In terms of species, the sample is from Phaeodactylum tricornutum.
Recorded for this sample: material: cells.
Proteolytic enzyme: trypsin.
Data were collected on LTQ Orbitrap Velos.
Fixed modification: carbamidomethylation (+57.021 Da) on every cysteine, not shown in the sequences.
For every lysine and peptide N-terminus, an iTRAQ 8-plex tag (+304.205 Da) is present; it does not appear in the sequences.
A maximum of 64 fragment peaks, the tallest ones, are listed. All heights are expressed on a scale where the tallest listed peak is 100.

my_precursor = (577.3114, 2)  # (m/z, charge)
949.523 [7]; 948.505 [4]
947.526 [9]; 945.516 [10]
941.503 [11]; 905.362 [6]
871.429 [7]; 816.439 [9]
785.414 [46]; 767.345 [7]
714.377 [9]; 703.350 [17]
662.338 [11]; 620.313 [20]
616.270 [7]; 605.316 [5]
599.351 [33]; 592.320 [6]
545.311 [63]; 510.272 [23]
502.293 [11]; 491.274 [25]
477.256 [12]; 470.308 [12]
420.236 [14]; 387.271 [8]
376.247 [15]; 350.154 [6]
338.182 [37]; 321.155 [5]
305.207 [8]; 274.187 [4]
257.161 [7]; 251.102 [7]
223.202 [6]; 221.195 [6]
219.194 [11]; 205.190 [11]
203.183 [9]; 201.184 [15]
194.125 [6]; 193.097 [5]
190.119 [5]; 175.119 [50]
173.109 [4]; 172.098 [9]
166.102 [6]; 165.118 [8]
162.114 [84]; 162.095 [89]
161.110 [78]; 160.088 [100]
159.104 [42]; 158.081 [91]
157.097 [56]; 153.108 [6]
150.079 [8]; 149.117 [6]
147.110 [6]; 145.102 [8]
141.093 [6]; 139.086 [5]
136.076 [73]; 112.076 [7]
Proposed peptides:
* ADEM(ox)LVR - fairly confident, 90%
Molecular formula: C41[13C]7H84N13[15N]O16S
Calculated monoisotopic mass: 1152.6116 Da
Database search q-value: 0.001
Source protein: Glutamine amidotransferase type-2 domain-containing protein (PTTT1_LOCUS35293, A0A8J9SAV3)
Taxon: Phaeodactylum tricornutum
Interpreted peaks:
- y1, 175.119
- y2-NH3, 257.161
- y2, 274.187
- b1, 376.247
- y3, 387.271
- y4-CH4SO, 470.308
- b2, 491.274
- precursor-CH4SO^2+, 545.311
- a3, 592.320
- y5-CH4SO, 599.351
- b3, 620.313
- b4-CH4SO, 703.350
- y6-CH4SO, 714.377
- b4, 767.345
- b5-CH4SO, 816.439